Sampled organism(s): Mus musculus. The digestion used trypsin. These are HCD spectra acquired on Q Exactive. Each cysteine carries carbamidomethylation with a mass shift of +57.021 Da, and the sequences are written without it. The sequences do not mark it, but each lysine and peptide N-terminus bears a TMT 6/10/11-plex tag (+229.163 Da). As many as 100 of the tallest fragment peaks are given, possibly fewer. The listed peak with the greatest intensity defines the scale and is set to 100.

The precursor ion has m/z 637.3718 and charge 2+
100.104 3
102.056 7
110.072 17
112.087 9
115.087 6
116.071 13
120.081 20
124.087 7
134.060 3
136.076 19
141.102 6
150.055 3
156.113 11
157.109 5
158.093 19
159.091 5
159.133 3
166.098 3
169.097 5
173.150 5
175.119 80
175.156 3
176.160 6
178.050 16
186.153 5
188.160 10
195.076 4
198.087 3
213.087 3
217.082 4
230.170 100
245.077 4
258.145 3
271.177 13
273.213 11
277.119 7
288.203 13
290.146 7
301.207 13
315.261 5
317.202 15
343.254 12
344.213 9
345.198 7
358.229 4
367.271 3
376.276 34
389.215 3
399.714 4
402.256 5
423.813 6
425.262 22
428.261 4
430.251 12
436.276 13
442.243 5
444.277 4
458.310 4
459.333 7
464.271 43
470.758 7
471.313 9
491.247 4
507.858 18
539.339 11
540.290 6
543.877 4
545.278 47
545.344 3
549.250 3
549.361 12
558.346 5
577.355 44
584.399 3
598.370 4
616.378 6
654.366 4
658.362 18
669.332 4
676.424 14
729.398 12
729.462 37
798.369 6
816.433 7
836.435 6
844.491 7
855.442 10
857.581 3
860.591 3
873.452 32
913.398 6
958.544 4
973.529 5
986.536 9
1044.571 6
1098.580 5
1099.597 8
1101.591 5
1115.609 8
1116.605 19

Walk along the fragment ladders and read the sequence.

Precursor record: m/z 637.3718 | charge 2+ | neutral mass 1272.729 Da.

Starting from water plus a proton (19.018), the y series reads from the C-terminus:
y1 175.119: +156.101 = R
y2 288.203: +113.084 = L/I
y4 458.310: +170.107 = a gap that fits A + V, or G + L/I (order open)
y5 545.344: +87.034 = S
y6 616.378: +71.034 = A
y7 729.462: +113.084 = L/I
y8 844.491: +115.029 = D
y9 973.529: +129.038 = E
From the last y ion up to MH+: 300.21 = A with the terminal +229.16

In the b series, reading runs from the N-terminus and begins at a proton (1.007):
b1 301.207: +300.200 = A with the terminal +229.16
b2 430.251: +129.044 = E
b3 545.278: +115.027 = D
b4 658.362: +113.084 = L/I
b5 729.398: +71.036 = A
b6 816.433: +87.035 = S
b7 873.452: +57.019 = G
b8 986.536: +113.084 = L/I
Gap between the last b ion and the whole peptide (MH+, less water): 269.19 = a gap that fits L/I + R (order open)

The matching sequence is AEDLASGILR, which has a calculated mass of 1272.724 Da. Telling L from I takes more than these masses.

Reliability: 0.99
Identified fragments:
m/z 102.056: imm(E)
m/z 112.087: imm(R-NH3)
m/z 157.109: y1-H2O
m/z 158.093: y1-NH3
m/z 175.119: y1
m/z 230.170: whole tag
m/z 258.145: internal SGI
m/z 271.177: y2-NH3
m/z 273.213: a1
m/z 288.203: y2
m/z 301.207: b1
m/z 402.256: a2
m/z 430.251: b2
m/z 458.310: y4
m/z 545.278: b3
m/z 545.344: y5
m/z 598.370: y6-H2O
m/z 616.378: y6
m/z 658.362: b4
m/z 729.398: b5
m/z 729.462: y7
m/z 816.433: b6
m/z 844.491: y8
m/z 855.442: b7-H2O
m/z 873.452: b7
m/z 958.544: a8
m/z 973.529: y9
m/z 986.536: b8